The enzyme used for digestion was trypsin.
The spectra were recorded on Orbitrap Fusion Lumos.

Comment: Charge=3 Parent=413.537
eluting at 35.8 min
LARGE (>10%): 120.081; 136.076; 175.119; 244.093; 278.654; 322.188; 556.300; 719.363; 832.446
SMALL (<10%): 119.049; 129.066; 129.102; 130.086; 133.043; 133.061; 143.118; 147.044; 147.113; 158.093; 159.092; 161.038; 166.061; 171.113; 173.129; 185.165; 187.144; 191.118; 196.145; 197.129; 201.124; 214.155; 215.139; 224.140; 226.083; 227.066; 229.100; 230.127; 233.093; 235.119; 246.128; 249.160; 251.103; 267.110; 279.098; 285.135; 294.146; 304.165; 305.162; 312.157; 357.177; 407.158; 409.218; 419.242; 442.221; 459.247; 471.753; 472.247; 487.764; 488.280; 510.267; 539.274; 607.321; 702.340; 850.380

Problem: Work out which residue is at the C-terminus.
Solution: Residue: arginine (R).

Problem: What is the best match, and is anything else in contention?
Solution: YDQLYPHFR
Reliability: 0.99

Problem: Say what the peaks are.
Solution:
175.119 y1
322.188 y2
459.247 y3
230.127 y3(2+)
556.300 y4
278.654 y4(2+)
719.363 y5
832.446 y6
279.098 b2
407.158 b3
158.093 y1-17
305.162 y2-17
442.221 y3-17
539.274 y4-17
702.340 y5-17
472.247 y7-17(2+)
251.103 a2
235.119 internal PH
244.093 internal DQ
285.135 internal HF
357.177 internal DQL
120.081 immonium F
136.076 immonium Y

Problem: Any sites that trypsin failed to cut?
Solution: No missed sites.

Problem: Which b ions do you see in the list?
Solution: b2 and b3.

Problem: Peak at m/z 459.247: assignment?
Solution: The peak at m/z 459.247 belongs to y3, i.e. the last 3 residues (HFR), charge 1+.